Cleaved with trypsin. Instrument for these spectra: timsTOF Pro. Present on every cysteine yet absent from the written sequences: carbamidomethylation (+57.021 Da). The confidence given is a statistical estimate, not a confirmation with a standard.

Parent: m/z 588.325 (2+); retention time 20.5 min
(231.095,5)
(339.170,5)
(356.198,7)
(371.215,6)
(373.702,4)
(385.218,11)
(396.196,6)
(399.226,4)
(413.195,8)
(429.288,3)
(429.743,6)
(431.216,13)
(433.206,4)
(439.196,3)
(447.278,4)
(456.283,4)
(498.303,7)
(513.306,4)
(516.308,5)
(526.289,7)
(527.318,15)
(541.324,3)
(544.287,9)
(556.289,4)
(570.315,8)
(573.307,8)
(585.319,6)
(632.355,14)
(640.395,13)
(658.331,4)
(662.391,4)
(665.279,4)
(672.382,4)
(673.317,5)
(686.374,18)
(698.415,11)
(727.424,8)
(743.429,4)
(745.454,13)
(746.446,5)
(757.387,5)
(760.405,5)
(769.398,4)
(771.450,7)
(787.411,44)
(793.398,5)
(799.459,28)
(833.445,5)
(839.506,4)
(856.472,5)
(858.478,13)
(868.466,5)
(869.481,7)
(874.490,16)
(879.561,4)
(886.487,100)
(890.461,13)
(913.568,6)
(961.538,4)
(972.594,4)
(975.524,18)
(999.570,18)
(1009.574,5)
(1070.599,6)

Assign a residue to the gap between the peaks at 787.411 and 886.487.
The spacing of 99.076 matches valine (V), whose residue mass is 99.068.

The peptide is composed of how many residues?
A total of 11 residues.

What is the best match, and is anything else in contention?
SLTEIKDVLAS (99%)

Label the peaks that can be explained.
y(6) 632.355
y(7) 745.454
y(8) 874.490
y(9) 975.524
b(4) 431.216
b(5) 544.287
b(6) 672.382
b(7) 787.411
b(8) 886.487
b(9) 999.570
b(10) 1070.599
y(7)-H2O 727.424
y(8)-H2O 856.472
b(4)-H2O 413.195
b(5)-H2O 526.289
b(7)-H2O 769.398
b(8)-H2O 868.466
int TE 231.095

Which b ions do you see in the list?
b4, b5, b6, b7, b8, b9 and b10.